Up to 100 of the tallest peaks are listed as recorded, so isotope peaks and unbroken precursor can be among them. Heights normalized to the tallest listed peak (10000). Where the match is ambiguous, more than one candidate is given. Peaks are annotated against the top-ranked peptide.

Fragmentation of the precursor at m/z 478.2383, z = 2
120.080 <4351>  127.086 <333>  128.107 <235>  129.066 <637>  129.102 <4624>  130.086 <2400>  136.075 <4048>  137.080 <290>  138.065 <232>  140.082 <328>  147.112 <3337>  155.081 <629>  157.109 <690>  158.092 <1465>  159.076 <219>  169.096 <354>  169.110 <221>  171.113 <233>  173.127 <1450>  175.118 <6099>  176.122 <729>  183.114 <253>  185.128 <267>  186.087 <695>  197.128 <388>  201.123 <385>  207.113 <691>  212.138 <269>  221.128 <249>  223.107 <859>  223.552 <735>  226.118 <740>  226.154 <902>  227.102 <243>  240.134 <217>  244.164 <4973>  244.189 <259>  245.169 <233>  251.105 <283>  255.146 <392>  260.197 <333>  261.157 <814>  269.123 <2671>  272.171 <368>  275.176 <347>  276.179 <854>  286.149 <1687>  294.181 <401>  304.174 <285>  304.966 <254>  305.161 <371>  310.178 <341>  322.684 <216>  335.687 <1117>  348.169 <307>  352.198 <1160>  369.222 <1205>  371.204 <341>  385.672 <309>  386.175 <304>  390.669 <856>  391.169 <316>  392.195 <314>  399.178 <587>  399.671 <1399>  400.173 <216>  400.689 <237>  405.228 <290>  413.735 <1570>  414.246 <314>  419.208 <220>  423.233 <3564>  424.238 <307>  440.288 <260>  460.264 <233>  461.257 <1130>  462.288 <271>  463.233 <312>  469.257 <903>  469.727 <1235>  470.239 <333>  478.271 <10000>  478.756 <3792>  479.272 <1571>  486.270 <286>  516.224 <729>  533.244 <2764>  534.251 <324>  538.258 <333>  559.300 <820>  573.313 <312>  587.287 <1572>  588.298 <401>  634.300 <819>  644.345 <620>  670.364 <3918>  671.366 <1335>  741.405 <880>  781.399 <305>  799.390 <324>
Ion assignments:
m/z 120.08: imm(F)
m/z 157.11: y1-H2O
m/z 158.09: y1-NH3
m/z 175.12: y1
m/z 176.12: y1 isotope
m/z 304.17: y2-H2O
m/z 305.16: y2-NH3
m/z 405.23: y3-H2O
m/z 423.23: y3
m/z 424.24: y3 isotope
m/z 469.73: p-NH3++
m/z 516.22: b5-NH3
m/z 533.24: b5
m/z 534.25: b5 isotope
m/z 538.26: y4
m/z 634.30: b6
Likeliest peptide: RGGFN(deam)TFR, firm
Formula: C42H62N14O12 | Calculated monoisotopic mass: 954.4672 Da | Error: -5.3 ppm | Cleavages seen: 4 of 7 | Protein: Probable ATP-dependent RNA helicase DDX5 (Ddx5, Q61656) | Residues: 502-509 | Organism: Mus musculus | Residues whose order the peaks leave open: R1-F4

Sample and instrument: This sample is of Mus musculus origin. Digestion of the proteins employed trypsin. Fragment spectra were generated by HCD and measured on Q Exactive HF.